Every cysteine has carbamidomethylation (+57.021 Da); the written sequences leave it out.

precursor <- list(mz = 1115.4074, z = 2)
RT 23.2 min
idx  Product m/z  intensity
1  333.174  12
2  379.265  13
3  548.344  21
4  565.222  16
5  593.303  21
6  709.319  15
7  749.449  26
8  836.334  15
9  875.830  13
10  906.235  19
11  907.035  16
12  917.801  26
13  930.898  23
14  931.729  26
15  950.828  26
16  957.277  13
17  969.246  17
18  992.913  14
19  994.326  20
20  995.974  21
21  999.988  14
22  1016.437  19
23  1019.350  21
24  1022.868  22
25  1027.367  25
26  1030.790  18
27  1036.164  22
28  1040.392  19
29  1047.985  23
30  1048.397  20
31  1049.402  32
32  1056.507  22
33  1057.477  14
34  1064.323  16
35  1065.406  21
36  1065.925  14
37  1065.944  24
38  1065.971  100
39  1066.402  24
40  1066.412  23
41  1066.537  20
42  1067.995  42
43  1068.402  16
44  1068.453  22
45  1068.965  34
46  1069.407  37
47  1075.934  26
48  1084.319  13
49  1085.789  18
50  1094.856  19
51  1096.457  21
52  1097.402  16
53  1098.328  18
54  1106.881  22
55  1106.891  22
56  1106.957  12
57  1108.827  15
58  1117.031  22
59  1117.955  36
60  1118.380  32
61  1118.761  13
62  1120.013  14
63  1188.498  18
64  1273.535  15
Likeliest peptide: unknown

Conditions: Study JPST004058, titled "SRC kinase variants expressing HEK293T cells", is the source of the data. The sample was prepared from Homo sapiens. Conditions of this sample: strain: HEK293T; material: cell lysate; extract: TiO2 phosphopeptide enrichment. The digest was prepared with trypsin.